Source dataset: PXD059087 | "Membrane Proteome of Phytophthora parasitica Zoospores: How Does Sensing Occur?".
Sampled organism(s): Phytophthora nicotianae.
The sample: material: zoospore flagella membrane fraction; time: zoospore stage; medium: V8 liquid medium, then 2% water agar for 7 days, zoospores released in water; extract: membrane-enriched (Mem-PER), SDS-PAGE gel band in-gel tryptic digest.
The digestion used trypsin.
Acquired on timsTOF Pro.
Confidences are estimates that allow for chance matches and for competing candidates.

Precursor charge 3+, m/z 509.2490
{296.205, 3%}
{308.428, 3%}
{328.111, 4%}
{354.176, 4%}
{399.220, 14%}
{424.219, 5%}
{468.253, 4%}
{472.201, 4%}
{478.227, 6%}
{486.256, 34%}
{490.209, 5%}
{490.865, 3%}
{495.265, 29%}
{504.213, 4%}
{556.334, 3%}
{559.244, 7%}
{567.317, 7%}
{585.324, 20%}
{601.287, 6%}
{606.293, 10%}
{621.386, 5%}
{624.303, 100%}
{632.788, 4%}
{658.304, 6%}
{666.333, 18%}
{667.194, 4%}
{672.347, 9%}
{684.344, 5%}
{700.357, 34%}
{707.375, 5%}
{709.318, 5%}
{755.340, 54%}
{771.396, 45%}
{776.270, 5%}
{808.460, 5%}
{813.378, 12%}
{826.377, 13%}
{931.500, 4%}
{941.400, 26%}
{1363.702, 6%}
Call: N[Deamidated]KELVDAMEANYK [very likely]
Precursor error: +8.0 ppm
Explained intensity: 72%
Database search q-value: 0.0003
Order not shown by the fragments: N1-L4, N11-K13
Ion assignments: y3 = 424.219 | y4 = 495.265 | y5 = 624.303 | y6 = 755.340 | y7 = 826.377 | y8 = 941.400 | b4 = 486.256 | b5 = 585.324 | b6 = 700.357 | b7 = 771.396 | y4-NH3 = 478.227 | y5-H2O = 606.293 | y11-H2O++ = 632.788 | b4-H2O = 468.253 | b5-H2O = 567.317